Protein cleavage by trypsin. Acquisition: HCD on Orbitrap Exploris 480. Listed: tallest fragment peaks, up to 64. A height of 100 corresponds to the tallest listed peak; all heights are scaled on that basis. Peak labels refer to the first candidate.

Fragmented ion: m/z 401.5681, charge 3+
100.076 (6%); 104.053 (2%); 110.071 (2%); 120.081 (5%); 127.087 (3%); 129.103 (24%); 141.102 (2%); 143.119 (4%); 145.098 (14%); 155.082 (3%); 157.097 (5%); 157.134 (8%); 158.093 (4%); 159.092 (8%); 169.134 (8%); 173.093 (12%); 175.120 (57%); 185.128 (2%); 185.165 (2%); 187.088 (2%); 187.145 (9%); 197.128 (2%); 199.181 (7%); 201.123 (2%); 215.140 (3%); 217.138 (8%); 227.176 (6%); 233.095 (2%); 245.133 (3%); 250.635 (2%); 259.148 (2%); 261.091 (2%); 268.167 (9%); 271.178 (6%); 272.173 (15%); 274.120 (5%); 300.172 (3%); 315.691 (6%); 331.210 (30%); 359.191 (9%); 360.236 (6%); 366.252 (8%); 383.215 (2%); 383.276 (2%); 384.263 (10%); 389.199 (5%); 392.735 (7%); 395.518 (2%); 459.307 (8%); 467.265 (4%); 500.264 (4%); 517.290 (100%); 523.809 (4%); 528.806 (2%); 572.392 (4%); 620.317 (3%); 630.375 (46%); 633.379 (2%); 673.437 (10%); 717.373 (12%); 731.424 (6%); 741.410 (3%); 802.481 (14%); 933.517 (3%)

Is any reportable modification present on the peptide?
Nope.

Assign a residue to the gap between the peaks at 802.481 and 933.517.
Delta = 131.036; match: methionine (M) (residue mass 131.040).

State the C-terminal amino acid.
Arginine [R].

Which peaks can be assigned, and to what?
  175.120 y1
  360.236 y3
  459.307 y4
  572.392 y5
  673.437 y6
  802.481 y7
  933.517 y8
  467.265 y8(2+)
  523.809 y9(2+)
  157.097 b2
  158.093 y1-NH3
  392.735 y7-H2O(2+)
  383.215 b4-H2O
  129.103 a2
  104.053 imm M

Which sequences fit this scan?
GVLMETIVGKR
ID confidence: probable
Could also be: n/a
Apparently also in the isolation window: ATIWGVR, charge 2, m/z 401.73; its peaks: b2 173.093, y3 331.210, y4 517.290, y5 630.375, y6 731.424